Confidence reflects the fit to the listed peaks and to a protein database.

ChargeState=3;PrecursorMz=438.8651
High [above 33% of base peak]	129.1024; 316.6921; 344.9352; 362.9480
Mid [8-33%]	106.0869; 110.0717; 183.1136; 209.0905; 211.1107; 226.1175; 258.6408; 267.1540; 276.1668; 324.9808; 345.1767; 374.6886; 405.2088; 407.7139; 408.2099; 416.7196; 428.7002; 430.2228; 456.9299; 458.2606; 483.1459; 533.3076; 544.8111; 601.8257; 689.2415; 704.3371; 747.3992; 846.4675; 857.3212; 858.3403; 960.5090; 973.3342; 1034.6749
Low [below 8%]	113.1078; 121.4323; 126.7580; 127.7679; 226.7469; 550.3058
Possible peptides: {"LTKDPADDDHTS": "90%"}
Modified residues: none
Molecular formula: C53H83N15O24
Calculated monoisotopic mass: 1313.5735 Da
Precursor mass error: -0.1 ppm
Intensity explained: 11%
Protein's organism: Bacillus atrophaeus
Measured neutral mass: 1313.573 Da
Residues whose order the peaks leave open: L1-D4, P5-A6, D9-S12
Identified fragments: 110.07 [H immonium], 428.70 [b8(2+)], 458.26 [b4], 689.24 [y6], 857.32 [y8]
Another precursor seems to contribute: LNKNVDVKETR/3 at m/z 439.25, with 276.17 [y2], 405.21 [y3], 533.31 [y4], 747.40 [y6], 846.47 [y7], 960.51 [y8]

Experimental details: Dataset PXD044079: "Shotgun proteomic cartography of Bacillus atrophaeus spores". The specimen is from Bacillus atrophaeus ATCC 9372. Experimental condition: strain: ATCC 9372; material: spores; extract: SDS-PAGE single band, trypsin digest. The digesting enzyme was trypsin. Spectra were acquired on Q Exactive HF.